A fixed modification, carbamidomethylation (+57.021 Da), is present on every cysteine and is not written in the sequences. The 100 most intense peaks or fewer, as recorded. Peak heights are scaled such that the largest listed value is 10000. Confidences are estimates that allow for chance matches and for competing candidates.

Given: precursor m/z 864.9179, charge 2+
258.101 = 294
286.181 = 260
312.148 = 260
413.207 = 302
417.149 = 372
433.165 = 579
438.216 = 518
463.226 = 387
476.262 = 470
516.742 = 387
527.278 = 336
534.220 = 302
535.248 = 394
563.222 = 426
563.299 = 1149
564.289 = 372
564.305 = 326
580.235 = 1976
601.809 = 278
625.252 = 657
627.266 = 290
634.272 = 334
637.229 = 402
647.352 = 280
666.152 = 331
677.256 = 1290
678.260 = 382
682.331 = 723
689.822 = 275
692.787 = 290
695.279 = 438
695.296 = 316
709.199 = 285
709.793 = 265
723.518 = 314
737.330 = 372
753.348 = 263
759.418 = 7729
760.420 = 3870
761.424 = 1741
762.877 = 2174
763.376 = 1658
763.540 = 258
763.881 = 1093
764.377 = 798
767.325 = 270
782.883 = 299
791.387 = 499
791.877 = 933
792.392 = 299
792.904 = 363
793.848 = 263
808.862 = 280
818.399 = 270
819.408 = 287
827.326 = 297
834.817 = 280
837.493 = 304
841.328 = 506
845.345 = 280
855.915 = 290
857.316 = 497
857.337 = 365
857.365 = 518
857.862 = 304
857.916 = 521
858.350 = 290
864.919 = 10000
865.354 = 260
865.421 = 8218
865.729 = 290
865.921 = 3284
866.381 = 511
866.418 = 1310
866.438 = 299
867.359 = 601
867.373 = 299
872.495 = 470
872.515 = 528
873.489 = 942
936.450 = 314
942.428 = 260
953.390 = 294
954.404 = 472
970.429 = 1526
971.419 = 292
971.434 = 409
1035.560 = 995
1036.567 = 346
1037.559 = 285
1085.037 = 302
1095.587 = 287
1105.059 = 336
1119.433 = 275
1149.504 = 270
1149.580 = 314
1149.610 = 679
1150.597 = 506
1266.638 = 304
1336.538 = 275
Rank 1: FGPYDNYIPVSELSK
Chance of being right: 99%
PTMs: none | Chemical formula: C81H117N17O25 | Explained intensity: 68% | Cleavages seen: 8 of 14 | Neutral mass: 1727.821 Da | Cleavage: one end was not made by the enzyme
Peak annotations: 433.165 internal-GPYD, 476.262 y4, 563.299 y5, 564.305 y5 M+1, 580.235 b5, 677.256 b6-NH3, 678.260 b6-NH3 M+1, 759.418 y7, 760.420 y7 M+1, 761.424 y7 M+2, 762.877 y13++, 763.376 y13++ M+1, 763.881 y13++ M+2, 764.377 y13++ M+3, 782.883 y14-NH3++, 791.387 y14++, 855.915 parent-H2O++, 857.337 b7, 864.919 parent++, 865.421 parent++ M+1, 865.921 parent++ M+2, 866.418 parent++ M+3, 872.515 y8, 942.428 a8, 953.390 b8-NH3, 970.429 b8, 971.434 b8 M+1, 1035.560 y9, 1036.567 y9 M+1, 1149.504 b10-NH3, 1149.610 y10

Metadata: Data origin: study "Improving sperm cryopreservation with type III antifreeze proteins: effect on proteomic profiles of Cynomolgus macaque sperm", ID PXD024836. Sample details: organism: Macaca fascicularis; material: sperm. The digestion used trypsin. Recorded on timsTOF Pro.